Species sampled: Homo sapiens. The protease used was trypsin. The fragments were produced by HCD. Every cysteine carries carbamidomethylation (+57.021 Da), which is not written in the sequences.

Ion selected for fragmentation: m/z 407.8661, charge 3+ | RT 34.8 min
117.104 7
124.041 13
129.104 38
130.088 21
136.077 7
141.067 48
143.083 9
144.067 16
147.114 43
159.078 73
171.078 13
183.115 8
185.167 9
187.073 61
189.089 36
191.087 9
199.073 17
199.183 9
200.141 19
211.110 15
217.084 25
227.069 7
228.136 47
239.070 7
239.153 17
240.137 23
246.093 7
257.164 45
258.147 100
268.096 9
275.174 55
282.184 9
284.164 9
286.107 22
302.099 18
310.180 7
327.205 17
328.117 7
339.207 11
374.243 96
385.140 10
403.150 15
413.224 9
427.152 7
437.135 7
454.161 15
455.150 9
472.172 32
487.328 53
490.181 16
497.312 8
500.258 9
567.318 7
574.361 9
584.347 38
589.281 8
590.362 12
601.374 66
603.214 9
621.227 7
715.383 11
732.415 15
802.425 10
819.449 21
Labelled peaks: 147.114 y1 +K, 275.174 y2 +Q, 374.243 y3 +V, 487.328 y4 +L, 601.374 y5 +N, 732.415 y6 +M, 819.449 y7 +S, 187.073 b2 +GE, 302.099 b3 +D, 403.150 b4 +T, 490.181 b5 +S, 621.227 b6 +M, 129.104 y1-H2O, 130.088 y1-NH3, 257.164 y2-H2O, 258.147 y2-NH3, 584.347 y5-NH3, 715.383 y6-NH3, 802.425 y7-NH3, 385.140 b4-H2O, 472.172 b5-H2O, 603.214 b6-H2O, 159.078 a2, 171.078 TS-H2O internal, 189.089 TS internal, 199.073 DT-H2O internal, 200.141 NL-CO internal, 217.084 DT internal, 228.136 NL internal, 246.093 MN internal, 327.205 NLV internal
Ranking:
1) GEDTSMNLVQK (confidence 0.99)
PTMs: none
Mass error: +4.7 ppm
Intensity explained: 73%
From protein: Stromelysin-1 (MMP3, P08254)
Protein positions: 26-36
Organism: Homo sapiens
Residues the ladder does not order: G1-E2